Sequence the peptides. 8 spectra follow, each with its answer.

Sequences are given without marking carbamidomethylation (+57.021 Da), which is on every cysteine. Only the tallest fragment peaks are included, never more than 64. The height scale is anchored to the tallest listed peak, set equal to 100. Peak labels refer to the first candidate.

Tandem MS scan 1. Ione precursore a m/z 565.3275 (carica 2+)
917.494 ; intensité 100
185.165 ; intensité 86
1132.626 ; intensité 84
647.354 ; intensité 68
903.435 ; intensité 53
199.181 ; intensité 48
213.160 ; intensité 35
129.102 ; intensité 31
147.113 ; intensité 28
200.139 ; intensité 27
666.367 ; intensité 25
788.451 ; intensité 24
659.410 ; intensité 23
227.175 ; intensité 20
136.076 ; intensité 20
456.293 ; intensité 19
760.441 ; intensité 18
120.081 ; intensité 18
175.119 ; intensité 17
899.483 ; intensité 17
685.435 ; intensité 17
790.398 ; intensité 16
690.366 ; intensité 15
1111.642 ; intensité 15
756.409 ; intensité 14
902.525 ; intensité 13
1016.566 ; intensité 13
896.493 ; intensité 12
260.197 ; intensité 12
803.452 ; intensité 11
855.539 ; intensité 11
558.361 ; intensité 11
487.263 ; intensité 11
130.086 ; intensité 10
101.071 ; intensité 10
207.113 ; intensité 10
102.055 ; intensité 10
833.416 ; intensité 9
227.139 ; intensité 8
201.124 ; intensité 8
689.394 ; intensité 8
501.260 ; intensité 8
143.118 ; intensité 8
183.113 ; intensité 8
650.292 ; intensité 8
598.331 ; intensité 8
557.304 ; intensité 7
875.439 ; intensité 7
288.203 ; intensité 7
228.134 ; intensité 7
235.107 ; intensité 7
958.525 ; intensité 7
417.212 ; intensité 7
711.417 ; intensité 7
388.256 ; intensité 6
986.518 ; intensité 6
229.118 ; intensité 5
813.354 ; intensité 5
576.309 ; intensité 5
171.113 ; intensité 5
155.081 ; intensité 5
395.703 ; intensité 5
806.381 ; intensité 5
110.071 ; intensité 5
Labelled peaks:
* 147.113 = y(1)
* 260.197 = y(2)
* 388.256 = y(3)
* 558.361 = y(5)
* 659.410 = y(6)
* 788.451 = y(7)
* 917.494 = y(8)
* 1016.566 = y(9)
* 213.160 = b(2)
* 129.102 = y(1)-H2O
* 130.086 = y(1)-NH3
* 899.483 = y(8)-H2O
* 185.165 = a(2)
* 101.071 = immonium Q
* 102.055 = immonium E
Ranking:
1) LVEETGLQLK (prob. 99%)
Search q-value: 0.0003
Residues the ladder does not order: G6-L7

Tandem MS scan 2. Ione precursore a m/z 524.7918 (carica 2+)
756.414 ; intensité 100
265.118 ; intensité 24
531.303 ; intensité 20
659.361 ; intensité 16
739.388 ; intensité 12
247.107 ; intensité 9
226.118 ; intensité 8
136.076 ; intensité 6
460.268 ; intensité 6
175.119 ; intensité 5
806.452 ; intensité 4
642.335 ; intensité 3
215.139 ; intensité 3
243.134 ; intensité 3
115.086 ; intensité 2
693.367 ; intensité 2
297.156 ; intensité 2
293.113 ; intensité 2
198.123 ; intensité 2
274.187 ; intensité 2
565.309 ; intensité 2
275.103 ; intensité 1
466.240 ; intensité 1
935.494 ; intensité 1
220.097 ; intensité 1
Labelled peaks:
* 175.119 = y(1)
* 466.240 = y(3)
* 565.309 = y(4)
* 693.367 = y(5)
* 806.452 = y(6)
* 935.494 = y(7)
* 243.134 = b(2)
* 215.139 = a(2)
* 136.076 = immonium Y
Ranking:
1) LELQVYQR (prob. 90%)
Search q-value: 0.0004
Residues the ladder does not order: Y6-Q7

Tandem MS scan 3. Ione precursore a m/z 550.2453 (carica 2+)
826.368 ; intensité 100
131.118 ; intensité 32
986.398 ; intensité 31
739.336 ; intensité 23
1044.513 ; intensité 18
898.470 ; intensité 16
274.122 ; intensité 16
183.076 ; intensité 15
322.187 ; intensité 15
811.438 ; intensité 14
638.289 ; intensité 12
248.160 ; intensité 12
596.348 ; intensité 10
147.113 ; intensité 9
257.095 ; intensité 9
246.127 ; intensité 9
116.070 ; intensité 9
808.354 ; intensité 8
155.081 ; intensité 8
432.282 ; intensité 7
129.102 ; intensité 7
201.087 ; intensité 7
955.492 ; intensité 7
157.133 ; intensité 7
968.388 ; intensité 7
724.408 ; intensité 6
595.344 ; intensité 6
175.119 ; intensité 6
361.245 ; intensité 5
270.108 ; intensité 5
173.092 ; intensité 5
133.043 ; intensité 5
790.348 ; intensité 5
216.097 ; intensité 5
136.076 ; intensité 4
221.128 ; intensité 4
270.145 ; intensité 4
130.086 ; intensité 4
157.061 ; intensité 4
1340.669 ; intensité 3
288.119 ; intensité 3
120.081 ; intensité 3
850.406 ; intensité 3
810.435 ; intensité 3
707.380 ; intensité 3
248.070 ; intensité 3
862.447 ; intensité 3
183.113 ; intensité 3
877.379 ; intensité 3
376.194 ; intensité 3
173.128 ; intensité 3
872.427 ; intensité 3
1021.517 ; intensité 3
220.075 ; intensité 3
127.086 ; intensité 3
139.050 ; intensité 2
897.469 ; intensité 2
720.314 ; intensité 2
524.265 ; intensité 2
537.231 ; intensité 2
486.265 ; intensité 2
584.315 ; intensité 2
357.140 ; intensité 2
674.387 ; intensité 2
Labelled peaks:
* 175.119 = y(1)
* 376.194 = y(3)
* 638.289 = y(5)
* 739.336 = y(6)
* 826.368 = y(7)
* 986.398 = y(8)
* 274.122 = b(2)
* 808.354 = y(7)-H2O
* 968.388 = y(8)-H2O
* 246.127 = a(2)
* 220.075 = internal-CS-CO
* 248.070 = internal-CS
* 120.081 = immonium F
* 133.043 = immonium C(cam)
Ranking:
1) LCSTDFNSR (prob. 99%)
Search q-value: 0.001
Residues the ladder does not order: D5-F6, N7-S8

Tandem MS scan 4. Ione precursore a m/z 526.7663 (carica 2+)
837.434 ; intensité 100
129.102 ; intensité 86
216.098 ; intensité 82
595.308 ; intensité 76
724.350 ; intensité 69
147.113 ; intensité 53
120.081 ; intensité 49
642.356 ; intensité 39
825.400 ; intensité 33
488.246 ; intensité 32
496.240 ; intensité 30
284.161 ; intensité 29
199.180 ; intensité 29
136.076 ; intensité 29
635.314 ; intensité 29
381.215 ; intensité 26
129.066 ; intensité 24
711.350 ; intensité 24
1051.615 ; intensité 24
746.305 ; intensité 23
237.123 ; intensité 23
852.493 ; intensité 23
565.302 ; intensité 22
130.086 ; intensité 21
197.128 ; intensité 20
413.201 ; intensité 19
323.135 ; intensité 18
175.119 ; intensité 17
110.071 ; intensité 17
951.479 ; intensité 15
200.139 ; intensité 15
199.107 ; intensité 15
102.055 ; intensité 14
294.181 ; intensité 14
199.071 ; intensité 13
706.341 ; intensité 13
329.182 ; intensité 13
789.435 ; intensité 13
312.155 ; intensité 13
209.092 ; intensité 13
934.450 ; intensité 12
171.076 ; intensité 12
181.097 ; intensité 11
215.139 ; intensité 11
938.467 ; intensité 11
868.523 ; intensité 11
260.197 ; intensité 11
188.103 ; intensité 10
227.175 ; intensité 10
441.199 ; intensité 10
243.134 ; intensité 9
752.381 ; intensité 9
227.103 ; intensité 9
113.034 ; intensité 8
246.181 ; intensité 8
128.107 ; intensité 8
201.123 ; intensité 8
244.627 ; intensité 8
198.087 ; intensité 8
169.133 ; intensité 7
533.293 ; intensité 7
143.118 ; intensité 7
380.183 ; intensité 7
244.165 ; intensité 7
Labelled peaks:
* 147.113 = y(1)
* 294.181 = y(2)
* 381.215 = y(3)
* 496.240 = y(4)
* 595.308 = y(5)
* 724.350 = y(6)
* 837.434 = y(7)
* 951.479 = y(8)
* 216.098 = b(2)
* 329.182 = b(3)
* 129.102 = y(1)-H2O
* 130.086 = y(1)-NH3
* 706.341 = y(6)-H2O
* 934.450 = y(8)-NH3
* 198.087 = b(2)-H2O
* 199.071 = b(2)-NH3
* 312.155 = b(3)-NH3
* 441.199 = b(4)-NH3
* 188.103 = a(2)
* 215.139 = internal-LE-CO
* 243.134 = internal-LE
* 102.055 = immonium E
* 120.081 = immonium F
Ranking:
1) TNLEVDSFK (prob. 99%)
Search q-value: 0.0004
Residues the ladder does not order: none

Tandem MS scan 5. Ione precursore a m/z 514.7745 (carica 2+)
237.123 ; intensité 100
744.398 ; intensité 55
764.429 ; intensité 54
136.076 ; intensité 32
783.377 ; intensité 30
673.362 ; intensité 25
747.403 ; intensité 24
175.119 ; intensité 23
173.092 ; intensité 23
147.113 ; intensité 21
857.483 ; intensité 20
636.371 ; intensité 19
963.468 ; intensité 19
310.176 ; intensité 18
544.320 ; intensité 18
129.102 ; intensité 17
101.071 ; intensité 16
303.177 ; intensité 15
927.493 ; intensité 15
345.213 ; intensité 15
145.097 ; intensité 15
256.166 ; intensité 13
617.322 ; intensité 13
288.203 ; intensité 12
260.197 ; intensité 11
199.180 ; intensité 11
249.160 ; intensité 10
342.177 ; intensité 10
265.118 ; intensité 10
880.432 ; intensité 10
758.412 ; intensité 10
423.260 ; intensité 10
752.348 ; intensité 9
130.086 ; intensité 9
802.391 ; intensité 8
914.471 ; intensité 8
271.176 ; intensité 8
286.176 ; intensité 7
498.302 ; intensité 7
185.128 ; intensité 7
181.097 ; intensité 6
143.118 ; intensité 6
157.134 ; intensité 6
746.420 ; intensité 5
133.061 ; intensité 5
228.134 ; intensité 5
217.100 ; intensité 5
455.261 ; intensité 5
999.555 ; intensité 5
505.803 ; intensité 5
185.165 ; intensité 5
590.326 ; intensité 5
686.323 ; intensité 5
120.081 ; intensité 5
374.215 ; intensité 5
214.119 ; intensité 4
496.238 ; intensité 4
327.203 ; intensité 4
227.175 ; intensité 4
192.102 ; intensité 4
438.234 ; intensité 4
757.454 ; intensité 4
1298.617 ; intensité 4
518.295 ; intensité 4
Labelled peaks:
* 147.113 = y(1)
* 310.176 = y(2)
* 423.260 = y(3)
* 636.371 = y(5)
* 764.429 = y(6)
* 927.493 = y(7)
* 265.118 = b(2)
* 129.102 = y(1)-H2O
* 130.086 = y(1)-NH3
* 747.403 = y(6)-NH3
* 237.123 = a(2)
* 327.203 = internal-NVI
* 342.177 = internal-QNV
* 455.261 = internal-QNVI
* 101.071 = immonium Q
* 136.076 = immonium Y
Ranking:
1) TYQNVIYK (prob. 99%)
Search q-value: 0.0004
Residues the ladder does not order: N4-V5

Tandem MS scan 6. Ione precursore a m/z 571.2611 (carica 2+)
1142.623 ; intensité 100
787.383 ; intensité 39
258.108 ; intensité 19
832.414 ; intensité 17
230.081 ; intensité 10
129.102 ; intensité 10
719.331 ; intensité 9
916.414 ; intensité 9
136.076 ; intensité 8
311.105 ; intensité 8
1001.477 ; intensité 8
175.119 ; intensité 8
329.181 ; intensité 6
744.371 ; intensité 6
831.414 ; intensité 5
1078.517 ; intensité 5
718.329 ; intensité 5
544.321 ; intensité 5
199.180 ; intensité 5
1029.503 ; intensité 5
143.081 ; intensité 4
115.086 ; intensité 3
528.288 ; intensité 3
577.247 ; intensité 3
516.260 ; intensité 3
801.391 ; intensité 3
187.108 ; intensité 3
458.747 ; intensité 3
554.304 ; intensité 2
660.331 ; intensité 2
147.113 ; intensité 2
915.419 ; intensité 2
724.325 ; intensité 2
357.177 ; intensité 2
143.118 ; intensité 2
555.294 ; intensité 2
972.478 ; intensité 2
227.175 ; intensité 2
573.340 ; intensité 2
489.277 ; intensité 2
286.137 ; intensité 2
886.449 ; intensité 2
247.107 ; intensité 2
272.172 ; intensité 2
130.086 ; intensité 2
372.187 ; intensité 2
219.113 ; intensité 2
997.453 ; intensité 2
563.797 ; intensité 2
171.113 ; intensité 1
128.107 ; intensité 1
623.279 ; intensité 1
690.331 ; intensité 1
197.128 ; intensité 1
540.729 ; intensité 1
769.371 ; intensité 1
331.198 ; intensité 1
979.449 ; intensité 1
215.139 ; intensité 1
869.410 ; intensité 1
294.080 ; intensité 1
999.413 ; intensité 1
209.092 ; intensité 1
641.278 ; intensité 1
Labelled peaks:
* 175.119 = y(1)
* 272.172 = y(2)
* 718.329 = y(6)
* 831.414 = y(7)
* 311.105 = b(2)
* 247.107 = b(2)-CH4SO
* 577.247 = b(5)-CH4SO
* 136.076 = immonium Y
Ranking:
1) YM(+15.99)IGCTQPR (prob. 90%)
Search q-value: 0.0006
Residues the ladder does not order: Y1-M2, G4-Q7

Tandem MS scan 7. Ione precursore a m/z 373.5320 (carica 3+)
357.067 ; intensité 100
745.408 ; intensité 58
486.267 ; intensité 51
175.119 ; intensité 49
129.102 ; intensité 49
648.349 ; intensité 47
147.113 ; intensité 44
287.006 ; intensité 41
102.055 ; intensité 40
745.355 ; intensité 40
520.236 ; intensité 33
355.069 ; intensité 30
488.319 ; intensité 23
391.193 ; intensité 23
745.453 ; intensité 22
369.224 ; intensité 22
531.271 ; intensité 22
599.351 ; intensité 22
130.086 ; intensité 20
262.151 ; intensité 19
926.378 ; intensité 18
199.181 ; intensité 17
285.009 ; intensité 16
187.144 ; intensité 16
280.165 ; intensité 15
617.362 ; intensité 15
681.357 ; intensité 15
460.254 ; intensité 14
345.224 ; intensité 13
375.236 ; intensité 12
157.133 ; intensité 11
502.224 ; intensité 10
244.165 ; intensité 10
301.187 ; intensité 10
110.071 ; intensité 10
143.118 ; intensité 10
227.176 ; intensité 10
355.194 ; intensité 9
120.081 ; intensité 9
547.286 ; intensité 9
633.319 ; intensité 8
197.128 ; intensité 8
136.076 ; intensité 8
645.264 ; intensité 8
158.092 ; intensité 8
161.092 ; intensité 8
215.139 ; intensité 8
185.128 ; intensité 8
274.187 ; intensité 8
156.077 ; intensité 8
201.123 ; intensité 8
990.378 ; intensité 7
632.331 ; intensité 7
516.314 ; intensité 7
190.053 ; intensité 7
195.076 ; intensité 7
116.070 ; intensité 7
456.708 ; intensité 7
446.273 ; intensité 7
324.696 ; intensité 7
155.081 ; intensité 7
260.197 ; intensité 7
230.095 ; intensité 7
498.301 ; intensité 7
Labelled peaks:
* 175.119 = y(1)
* 262.151 = y(2)
* 391.193 = y(3)
* 520.236 = y(4)
* 633.319 = y(5)
* 486.267 = b(4)
* 599.351 = b(5)
* 158.092 = y(1)-NH3
* 502.224 = y(4)-H2O
* 120.081 = b(2)-NH3²⁺
* 102.055 = immonium E
Ranking:
1) RVTELEESR (prob. 99%)
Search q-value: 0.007
Residues the ladder does not order: R1-E4

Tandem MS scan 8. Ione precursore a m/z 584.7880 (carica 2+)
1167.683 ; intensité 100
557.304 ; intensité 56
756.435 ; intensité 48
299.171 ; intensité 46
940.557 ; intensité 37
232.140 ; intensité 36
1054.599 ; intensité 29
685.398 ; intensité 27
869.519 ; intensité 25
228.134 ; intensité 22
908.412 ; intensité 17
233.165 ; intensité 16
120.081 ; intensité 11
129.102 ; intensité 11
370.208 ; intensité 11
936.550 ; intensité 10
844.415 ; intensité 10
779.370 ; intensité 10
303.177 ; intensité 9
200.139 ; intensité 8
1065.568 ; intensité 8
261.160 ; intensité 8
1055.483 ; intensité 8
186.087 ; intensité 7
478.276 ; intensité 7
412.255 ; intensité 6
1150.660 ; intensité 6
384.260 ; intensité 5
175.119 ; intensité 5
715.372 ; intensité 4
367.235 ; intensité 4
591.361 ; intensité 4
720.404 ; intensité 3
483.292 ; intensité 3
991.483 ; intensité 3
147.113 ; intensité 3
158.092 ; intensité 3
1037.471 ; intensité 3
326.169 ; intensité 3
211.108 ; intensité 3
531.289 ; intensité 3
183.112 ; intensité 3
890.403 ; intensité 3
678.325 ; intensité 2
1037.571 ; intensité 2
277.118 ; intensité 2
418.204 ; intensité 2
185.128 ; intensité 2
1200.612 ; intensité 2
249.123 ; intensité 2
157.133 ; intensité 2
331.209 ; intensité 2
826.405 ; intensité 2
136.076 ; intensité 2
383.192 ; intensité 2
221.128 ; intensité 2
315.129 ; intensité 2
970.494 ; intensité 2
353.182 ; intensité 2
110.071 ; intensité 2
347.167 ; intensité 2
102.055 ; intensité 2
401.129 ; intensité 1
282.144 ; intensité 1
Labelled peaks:
* 175.119 = y(1)
* 303.177 = y(2)
* 418.204 = y(3)
* 531.289 = y(4)
* 678.325 = y(5)
* 779.370 = y(6)
* 908.412 = y(7)
* 1055.483 = y(8)
* 261.160 = b(2)
* 158.092 = y(1)-NH3
* 715.372 = y(6)-CH4SO
* 844.415 = y(7)-CH4SO
* 890.403 = y(7)-H2O
* 991.483 = y(8)-CH4SO
* 1037.471 = y(8)-H2O
* 233.165 = a(2)
* 102.055 = immonium E
* 120.081 = immonium F
Ranking:
1) IFETM(+15.99)IDQR (prob. 90%)
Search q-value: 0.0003
Residues the ladder does not order: none

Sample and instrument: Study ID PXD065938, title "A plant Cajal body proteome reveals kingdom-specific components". The sample was taken from Nicotiana benthamiana. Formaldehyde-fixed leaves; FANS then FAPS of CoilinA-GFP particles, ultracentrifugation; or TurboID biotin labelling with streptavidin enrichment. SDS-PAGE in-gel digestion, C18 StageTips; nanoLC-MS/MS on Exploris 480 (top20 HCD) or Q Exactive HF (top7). The digestion used trypsin. Where isotope peaks gave a fragment's charge, it was converted to its singly charged m/z.